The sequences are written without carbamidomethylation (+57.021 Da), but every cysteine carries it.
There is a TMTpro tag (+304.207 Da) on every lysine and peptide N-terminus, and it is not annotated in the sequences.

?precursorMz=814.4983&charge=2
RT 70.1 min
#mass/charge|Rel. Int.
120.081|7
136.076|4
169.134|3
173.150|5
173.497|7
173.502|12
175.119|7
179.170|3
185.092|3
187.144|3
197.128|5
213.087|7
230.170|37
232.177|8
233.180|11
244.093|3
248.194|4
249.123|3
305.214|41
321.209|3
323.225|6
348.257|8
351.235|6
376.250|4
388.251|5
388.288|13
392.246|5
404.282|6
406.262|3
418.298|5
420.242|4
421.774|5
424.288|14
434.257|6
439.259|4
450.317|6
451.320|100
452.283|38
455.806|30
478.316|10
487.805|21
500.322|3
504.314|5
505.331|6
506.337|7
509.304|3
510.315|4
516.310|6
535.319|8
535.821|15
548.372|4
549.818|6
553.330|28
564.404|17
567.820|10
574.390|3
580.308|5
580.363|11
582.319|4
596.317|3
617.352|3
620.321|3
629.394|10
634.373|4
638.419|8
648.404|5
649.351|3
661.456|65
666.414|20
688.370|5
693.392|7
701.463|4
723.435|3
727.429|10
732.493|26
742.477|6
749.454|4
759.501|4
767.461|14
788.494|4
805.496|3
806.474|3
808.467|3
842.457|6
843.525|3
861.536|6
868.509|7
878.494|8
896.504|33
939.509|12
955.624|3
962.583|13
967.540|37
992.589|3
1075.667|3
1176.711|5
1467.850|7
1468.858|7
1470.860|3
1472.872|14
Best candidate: FTITEAPIK (near certain, 99%)
PTMs: only the fixed ones; Formula: C64[13C]14H128N12[15N]4O20; Error: -1.3 ppm; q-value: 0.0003; Organism: Rattus norvegicus; Measured neutral mass: 1626.982 Da
Interpreted peaks: y1 = 451.320, y2 = 564.404, y3 = 661.456, y4 = 732.493, y5 = 861.536, y6 = 962.583, y7 = 1075.667, y8 = 1176.711, b1 = 452.283, b2 = 553.330, b3 = 666.414, b4 = 767.461, b5 = 896.504, b6 = 967.540, y5-H2O = 843.525, b2-H2O = 535.319, b3-H2O = 648.404, b4-H2O = 749.454, b5-H2O = 878.494, a1 = 424.288, a3 = 638.419, a5 = 868.509, precursor-H2O^2 = 805.496, imm. F = 120.081, intact tag = 305.214

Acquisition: Taxon: Rattus norvegicus. Sample conditions: material: whole brain. The protein sample was treated with trypsin for digestion. The measurements used Orbitrap Fusion as the mass spectrometer and HCD for fragmentation.